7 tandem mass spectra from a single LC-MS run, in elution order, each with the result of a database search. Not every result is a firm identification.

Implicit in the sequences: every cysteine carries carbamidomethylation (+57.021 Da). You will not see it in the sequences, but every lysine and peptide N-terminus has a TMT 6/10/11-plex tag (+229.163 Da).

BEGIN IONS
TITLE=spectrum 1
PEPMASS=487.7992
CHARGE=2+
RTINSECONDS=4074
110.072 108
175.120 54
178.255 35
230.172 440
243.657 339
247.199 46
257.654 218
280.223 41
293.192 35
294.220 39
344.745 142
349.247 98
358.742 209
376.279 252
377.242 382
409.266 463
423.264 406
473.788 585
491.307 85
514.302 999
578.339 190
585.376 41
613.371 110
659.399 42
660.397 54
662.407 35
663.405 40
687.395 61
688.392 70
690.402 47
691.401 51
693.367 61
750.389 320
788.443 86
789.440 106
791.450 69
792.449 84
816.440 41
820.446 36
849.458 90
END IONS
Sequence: ALGLTDR - 60%
Observed mass: 973.584 Da
Ion assignments:
ion	m/z
y1	175.120
intact tag	230.172

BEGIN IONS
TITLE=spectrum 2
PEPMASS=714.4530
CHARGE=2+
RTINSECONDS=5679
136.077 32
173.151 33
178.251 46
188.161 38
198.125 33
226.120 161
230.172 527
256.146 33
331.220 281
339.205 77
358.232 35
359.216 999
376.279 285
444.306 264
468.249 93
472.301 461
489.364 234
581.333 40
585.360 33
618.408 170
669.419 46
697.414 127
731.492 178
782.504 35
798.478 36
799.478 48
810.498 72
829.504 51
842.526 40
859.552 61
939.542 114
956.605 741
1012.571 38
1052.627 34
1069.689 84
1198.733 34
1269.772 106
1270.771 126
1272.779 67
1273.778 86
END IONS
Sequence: EIPQLELK - 99%
Elemental formula: C60[13C]8H116N12[15N]2O18
Observed mass: 1426.891 Da
Ion assignments:
ion	m/z
PQ-CO internal	198.125
PQ internal	226.120
intact tag	230.172
a1	331.220
IPQ internal	339.205
b1	359.216
y1	376.279
a2	444.306
PQLE internal	468.249
b2	472.301
y2	489.364
PQLEL internal	581.333
y3	618.408
a4	669.419
b4	697.414
y4	731.492
a5	782.504
b5	810.498
y5-NH3	842.526
y5	859.552
b6	939.542
y6	956.605
b7	1052.627
y7	1069.689

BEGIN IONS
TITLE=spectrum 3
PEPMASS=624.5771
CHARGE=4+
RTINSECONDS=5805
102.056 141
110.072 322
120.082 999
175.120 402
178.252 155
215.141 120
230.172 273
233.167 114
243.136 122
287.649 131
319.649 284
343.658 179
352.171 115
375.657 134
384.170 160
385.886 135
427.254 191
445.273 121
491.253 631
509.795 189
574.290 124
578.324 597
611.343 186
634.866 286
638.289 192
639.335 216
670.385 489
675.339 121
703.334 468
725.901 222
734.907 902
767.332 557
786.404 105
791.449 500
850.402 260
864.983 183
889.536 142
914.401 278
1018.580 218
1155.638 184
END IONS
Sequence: M(ox)NM(ox)EFIEALHELEKDR - 99%
Elemental formula: C102[13C]8H177N25[15N]2O34S2
Observed mass: 2494.279 Da
Ion assignments:
ion	m/z
imm(E)	102.056
imm(H)	110.072
imm(F)	120.082
y1	175.120
IE-CO internal	215.141
intact tag	230.172
IE internal	243.136
y7+++	385.886
b2-CH4SO	427.254
y5++	445.273
b2	491.253
y6++	509.795
b3-CH4SO	574.290
y7++	578.324
y8++	634.866
b3	638.289
y9++	670.385
b4-CH4SO	703.334
y10-H2O++	725.901
y10++	734.907
b4	767.332
y11++	791.449
b5-CH4SO	850.402
y12++	864.983
y5	889.536
b5	914.401
y6	1018.580
y7	1155.638

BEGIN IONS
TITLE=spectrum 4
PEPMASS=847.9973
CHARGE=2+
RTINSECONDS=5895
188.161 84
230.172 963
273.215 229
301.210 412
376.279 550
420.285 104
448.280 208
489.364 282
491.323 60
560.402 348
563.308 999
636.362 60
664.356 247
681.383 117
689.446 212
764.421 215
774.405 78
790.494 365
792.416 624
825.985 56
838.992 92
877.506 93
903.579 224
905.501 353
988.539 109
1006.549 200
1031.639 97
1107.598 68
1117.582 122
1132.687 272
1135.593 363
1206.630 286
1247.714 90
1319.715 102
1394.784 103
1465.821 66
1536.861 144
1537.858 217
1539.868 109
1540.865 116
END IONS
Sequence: AFDTQLTEALK - 99%
Elemental formula: C71[13C]8H129N15[15N]2O23
Observed mass: 1693.980 Da
Ion assignments:
ion	m/z
intact tag	230.172
a1	273.215
b1	301.210
y1	376.279
a2	420.285
b2	448.280
y2	489.364
y3	560.402
b3	563.308
a4	636.362
b4	664.356
y4	689.446
a5	764.421
b5-H2O	774.405
y5	790.494
b5	792.416
p-H2O++	838.992
a6	877.506
y6	903.579
b6	905.501
b7-H2O	988.539
b7	1006.549
y7	1031.639
a8	1107.598
b8-H2O	1117.582
y8	1132.687
b8	1135.593
b9	1206.630
y9	1247.714
b10	1319.715
y10	1394.784

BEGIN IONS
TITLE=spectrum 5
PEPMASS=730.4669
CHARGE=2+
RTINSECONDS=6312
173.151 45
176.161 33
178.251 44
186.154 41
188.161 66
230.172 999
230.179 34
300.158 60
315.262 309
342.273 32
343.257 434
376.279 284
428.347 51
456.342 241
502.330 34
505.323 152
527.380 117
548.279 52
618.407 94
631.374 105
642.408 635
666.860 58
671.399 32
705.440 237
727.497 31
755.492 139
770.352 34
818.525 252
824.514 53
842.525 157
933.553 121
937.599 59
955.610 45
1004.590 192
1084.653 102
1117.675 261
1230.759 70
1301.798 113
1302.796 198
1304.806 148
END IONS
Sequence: ILADISLEK - 99%
Elemental formula: C61[13C]8H120N12[15N]2O19
Observed mass: 1458.919 Da
Ion assignments:
ion	m/z
intact tag	230.172
LAD internal	300.158
a1	315.262
b1	343.257
y1	376.279
a2	428.347
b2	456.342
y2	505.323
b3	527.380
y3	618.407
b4	642.408
y4	705.440
a5	727.497
b5	755.492
y5	818.525
b6-H2O	824.514
b6	842.525
y6	933.553
b7-H2O	937.599
b7	955.610
y7	1004.590
b8	1084.653
y8	1117.675

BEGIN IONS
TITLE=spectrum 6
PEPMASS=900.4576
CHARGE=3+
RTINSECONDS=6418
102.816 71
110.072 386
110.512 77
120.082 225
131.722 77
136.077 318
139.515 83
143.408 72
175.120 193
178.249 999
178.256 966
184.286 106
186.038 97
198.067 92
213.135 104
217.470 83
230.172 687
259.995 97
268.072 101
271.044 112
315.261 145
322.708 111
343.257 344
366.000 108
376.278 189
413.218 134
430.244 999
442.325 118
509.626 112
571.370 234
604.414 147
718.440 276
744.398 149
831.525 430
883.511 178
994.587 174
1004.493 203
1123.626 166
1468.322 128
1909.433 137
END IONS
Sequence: IVEFIYEQSGYHSIVCDPSAR - 99%
Elemental formula: C118[13C]4H184N29[15N]O37S
Observed mass: 2698.351 Da
Ion assignments:
ion	m/z
imm(H)	110.072
imm(F)	120.082
imm(Y)	136.077
y1	175.120
intact tag	230.172
a1	315.261
b1	343.257
y4-NH3	413.218
y4	430.244
b2	442.325
b3	571.370
b4	718.440
b5	831.525
b6	994.587
y9	1004.493
b7	1123.626

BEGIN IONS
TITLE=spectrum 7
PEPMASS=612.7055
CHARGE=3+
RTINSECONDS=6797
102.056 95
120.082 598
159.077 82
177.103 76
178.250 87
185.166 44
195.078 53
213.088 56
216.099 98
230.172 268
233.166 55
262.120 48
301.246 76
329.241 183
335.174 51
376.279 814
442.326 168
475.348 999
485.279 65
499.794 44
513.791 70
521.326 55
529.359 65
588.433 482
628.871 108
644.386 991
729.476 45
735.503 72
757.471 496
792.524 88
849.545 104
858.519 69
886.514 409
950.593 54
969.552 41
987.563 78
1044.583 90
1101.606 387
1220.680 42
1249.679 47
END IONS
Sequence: VISDLETGGFLVK - 99%
Elemental formula: C79[13C]8H144N16[15N]2O24
Observed mass: 1835.095 Da
Ion assignments:
ion	m/z
imm(E)	102.056
imm(F)	120.082
TG internal	159.077
TGG internal	216.099
intact tag	230.172
GGF internal	262.120
a1	301.246
b1	329.241
y1	376.279
b2	442.326
y2	475.348
b3	529.359
y3	588.433
b4	644.386
a5	729.476
y4	735.503
b5	757.471
y5	792.524
y6	849.545
a6	858.519
b6	886.514
y7	950.593
b7-H2O	969.552
b7	987.563
b8	1044.583
b9	1101.606

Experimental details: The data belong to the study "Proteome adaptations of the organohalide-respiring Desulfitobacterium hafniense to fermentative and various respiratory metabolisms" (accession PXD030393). Sample origin: Desulfitobacterium hafniense DCB-2. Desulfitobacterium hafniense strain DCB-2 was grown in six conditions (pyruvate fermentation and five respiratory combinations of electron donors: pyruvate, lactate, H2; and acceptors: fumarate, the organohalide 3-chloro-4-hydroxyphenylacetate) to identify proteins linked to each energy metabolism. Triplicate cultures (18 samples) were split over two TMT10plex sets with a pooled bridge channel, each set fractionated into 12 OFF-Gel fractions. Conditions of this sample: strain: DCB-2; material: cells; extract: OFF-Gel peptide fraction; fraction: 02. Proteolysis was carried out with trypsin. Instrument = Orbitrap Fusion Lumos; fragmentation = HCD.